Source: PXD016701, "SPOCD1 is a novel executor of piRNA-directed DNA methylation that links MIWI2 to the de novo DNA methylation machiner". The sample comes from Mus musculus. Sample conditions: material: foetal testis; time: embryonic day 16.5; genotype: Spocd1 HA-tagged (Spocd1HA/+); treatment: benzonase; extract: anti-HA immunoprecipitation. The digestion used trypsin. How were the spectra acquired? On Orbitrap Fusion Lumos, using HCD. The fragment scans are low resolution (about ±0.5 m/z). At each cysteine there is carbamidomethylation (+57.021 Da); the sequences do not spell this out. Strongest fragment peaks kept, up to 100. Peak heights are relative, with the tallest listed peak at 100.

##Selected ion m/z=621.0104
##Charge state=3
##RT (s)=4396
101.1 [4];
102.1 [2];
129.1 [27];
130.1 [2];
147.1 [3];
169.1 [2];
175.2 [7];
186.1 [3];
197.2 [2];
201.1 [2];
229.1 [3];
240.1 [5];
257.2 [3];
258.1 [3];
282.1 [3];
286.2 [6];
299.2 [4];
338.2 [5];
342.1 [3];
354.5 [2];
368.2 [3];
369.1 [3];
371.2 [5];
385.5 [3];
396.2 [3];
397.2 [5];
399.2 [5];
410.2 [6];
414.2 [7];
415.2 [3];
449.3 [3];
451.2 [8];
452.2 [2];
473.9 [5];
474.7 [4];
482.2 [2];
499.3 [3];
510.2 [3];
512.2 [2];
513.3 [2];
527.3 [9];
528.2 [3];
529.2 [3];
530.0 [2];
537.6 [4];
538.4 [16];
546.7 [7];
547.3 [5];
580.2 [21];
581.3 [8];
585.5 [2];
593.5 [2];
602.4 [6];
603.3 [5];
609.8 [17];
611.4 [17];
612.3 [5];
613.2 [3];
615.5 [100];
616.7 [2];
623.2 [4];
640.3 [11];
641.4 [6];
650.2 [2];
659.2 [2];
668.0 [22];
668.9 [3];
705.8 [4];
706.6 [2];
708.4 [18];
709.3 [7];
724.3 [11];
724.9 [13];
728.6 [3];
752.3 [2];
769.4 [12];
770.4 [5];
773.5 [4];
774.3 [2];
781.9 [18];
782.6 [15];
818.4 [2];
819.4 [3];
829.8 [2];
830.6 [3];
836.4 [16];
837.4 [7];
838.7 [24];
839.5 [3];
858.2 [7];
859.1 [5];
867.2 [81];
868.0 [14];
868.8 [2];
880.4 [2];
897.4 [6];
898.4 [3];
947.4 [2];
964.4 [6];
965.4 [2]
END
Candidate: KGLDIIEQQQKELYR - high
Precursor mass error: -0.6 ppm | Share of listed intensity explained: 48% | Bonds covered: 14 of 14 | Protein's organism: Mus musculus | Neutral mass: 1860.009 Da
Annotated peaks:
* 175.2 = y1
* 338.2 = y2
* 451.2 = y3
* 580.2 = y4
* 708.4 = y5
* 836.4 = y6
* 964.4 = y7
* 611.4 = y9(2+)
* 668.0 = y10(2+)
* 724.3 = y11(2+)
* 781.9 = y12(2+)
* 838.7 = y13(2+)
* 867.2 = y14(2+)
* 186.1 = b2
* 299.2 = b3
* 414.2 = b4
* 527.3 = b5
* 640.3 = b6
* 769.4 = b7
* 897.4 = b8
* 449.3 = b8(2+)
* 818.4 = y6-H2O
* 169.1 = b2-NH3
* 396.2 = b4-H2O
* 397.2 = b4-NH3
* 510.2 = b5-NH3
* 415.2 = b4 isotope
* 452.2 = y3 isotope
* 528.2 = b5 isotope
* 581.3 = y4 isotope
* 709.3 = y5 isotope
* 770.4 = b7 isotope
* 837.4 = y6 isotope
* 898.4 = b8 isotope
* 965.4 = y7 isotope